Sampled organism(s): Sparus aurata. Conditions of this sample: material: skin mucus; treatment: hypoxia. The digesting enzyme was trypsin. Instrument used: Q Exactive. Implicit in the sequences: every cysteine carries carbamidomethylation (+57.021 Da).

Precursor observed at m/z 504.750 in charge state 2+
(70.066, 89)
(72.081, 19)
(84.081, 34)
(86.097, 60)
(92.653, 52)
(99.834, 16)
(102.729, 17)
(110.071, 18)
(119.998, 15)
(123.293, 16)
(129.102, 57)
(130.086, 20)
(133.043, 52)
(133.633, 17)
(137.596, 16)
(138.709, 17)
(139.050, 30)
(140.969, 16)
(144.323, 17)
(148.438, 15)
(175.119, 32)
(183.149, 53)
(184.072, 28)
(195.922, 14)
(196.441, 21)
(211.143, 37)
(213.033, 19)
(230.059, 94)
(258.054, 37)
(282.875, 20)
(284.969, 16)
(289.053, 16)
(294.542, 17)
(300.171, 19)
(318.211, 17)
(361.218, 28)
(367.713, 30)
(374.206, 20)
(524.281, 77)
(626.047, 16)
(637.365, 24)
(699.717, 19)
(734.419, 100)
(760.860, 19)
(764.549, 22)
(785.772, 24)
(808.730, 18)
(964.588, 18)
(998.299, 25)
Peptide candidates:
1. CNPIYVSR	99%
Chemical formula: C43H69N13O13S | Monoisotopic mass: 1007.4859 Da | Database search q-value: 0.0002 | Observed mass: 1007.485 Da | Order not shown by the fragments: C1-N2, V6-S7
Peaks accounted for:
mz,ion
175.119,y1
361.218,y3
524.281,y4
637.365,y5
734.419,y6
367.713,y6 2+
258.054,b2-NH3
133.043,a1
374.206,internal-PIY
70.066,immonium P
72.081,immonium V
86.097,immonium L/I